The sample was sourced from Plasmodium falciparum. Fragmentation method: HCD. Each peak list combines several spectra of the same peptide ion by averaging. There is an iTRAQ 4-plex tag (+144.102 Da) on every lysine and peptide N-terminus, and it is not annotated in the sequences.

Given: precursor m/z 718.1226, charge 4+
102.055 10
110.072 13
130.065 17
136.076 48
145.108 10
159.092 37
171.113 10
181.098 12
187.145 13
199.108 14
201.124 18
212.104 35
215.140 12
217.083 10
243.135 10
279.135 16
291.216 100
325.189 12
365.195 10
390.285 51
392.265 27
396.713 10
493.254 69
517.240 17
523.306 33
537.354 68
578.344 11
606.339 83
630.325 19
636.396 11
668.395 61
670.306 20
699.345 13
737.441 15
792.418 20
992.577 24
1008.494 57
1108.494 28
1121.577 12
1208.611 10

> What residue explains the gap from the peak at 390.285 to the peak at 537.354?
For a gap of 147.069, the match is phenylalanine (F), with residue mass 147.068.

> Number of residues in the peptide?
The peptide is 22 residues long.

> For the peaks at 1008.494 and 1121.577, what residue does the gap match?
The residue matching the gap of 113.083 is leucine or isoleucine (L/I), residue mass 113.084.

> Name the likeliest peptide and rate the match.
- GYQIWTDISPTIENDPNIMFVK	secure

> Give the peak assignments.
  291.216 y1
  606.339 b4
  493.254 b3
  537.354 y3
  668.395 y4
  1008.494 b7
  390.285 y2
  136.076 Y immonium
  159.092 W immonium
  212.104 PN internal
  992.577 y7
  792.418 b5
  670.306 PTIEND internal
  201.124 IS internal
  199.108 PT internal
  187.145 TI-CO internal
  1121.577 b8
  181.098 PT-H2O internal
  215.140 TI internal
  325.189 PNI internal
  578.344 a4
  1208.611 b9
  243.135 IE internal
  171.113 PT-CO internal
  145.108 intact tag
  217.083 TD internal
  365.195 b2
  102.055 E immonium

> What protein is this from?
Myosin-A (MyoA, Q8IDR3), residues 33 to 54.